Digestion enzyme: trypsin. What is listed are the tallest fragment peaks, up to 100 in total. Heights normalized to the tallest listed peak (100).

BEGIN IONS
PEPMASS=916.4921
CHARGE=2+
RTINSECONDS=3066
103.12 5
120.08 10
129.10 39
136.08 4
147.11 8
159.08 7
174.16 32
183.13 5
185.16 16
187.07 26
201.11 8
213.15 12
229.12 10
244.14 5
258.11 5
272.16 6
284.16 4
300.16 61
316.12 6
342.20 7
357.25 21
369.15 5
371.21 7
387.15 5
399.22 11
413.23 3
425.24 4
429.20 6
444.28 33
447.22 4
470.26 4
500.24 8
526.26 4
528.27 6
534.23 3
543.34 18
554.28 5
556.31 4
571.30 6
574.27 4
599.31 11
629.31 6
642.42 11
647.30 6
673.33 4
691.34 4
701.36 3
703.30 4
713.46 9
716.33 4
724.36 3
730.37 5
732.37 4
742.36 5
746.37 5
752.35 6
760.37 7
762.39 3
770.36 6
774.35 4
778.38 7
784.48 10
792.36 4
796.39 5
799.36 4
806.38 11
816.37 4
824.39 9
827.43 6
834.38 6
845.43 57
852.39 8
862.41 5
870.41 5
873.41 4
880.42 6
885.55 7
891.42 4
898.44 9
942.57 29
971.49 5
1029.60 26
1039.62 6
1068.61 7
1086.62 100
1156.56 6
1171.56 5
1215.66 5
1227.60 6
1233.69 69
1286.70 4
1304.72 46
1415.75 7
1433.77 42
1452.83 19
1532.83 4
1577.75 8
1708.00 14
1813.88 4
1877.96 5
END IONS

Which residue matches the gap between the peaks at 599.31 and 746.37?
The spacing of 147.06 matches phenylalanine (F), whose residue mass is 147.07.

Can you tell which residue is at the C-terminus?
The residue is lysine (K).

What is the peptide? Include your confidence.
GELVEAFGSGTAAVVSPIK 99%

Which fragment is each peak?
120.08: Imm-F
129.10: y1-H2O+
159.08: a2+
187.07: b2+
229.12: VE internal
272.16: a3+
284.16: VSP internal
300.16: b3+
357.25: y3+
399.22: b4+
444.28: y4+
528.27: b5+
543.34: y5+
599.31: b6+
642.42: y6+
713.46: y7+
746.37: b7+
942.57: y10+
1029.60: y11+
1068.61: y12-H2O+
1086.62: y12+
1215.66: y13-H2O+
1233.69: y13+
1286.70: y14-H2O+
1304.72: y14+
1415.75: y15-H2O+
1433.77: y15+
1532.83: y16+

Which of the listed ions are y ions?
y3, y4, y5, y6, y7, y10, y11, y12, y13, y14, y15 and y16.

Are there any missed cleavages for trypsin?
Count: 0.

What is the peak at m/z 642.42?
The annotation at m/z 642.42 is y6+, which stands for the last 6 residues (VVSPIK), charge 1+.